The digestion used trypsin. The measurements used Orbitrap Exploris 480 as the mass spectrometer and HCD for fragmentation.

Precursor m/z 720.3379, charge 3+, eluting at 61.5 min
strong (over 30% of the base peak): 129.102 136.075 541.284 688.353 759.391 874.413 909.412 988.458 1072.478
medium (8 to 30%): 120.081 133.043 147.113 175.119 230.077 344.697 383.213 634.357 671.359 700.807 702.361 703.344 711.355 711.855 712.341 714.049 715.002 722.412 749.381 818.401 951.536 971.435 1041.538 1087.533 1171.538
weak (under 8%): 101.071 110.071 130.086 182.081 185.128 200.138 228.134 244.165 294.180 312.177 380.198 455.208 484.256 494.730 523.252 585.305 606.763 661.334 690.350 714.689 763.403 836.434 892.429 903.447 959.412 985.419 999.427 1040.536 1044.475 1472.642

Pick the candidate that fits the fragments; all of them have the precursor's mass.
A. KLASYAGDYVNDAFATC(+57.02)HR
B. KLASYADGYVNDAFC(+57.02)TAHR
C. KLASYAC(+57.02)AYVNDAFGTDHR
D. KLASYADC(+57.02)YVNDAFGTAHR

D, KLASYADC(+57.02)YVNDAFGTAHR.

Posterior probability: 0.99
Assigned peaks: 175.119 is y1 +R | 312.177 is y2 +H | 383.213 is y3 +A | 484.256 is y4 +T | 541.284 is y5 +G | 688.353 is y6 +F | 759.391 is y7 +A | 380.198 is y7^2 | 874.413 is y8 +D | 988.458 is y9 +N | 494.730 is y9^2 | 1087.533 is y10 +V | 959.412 is y17^2 | 634.357 is b6 | 749.381 is b7 +D | 909.412 is b8 +C(+57.02) | 455.208 is b8^2 | 1072.478 is b9 +Y | 1171.538 is b10 +V | 700.807 is b12^2 +ND | 971.435 is y9-NH3 | 1044.475 is a9 | 185.128 is LA internal | 230.077 is ND internal | 110.071 is imm H | 120.081 is imm F | 133.043 is imm C(cam) | 136.075 is imm Y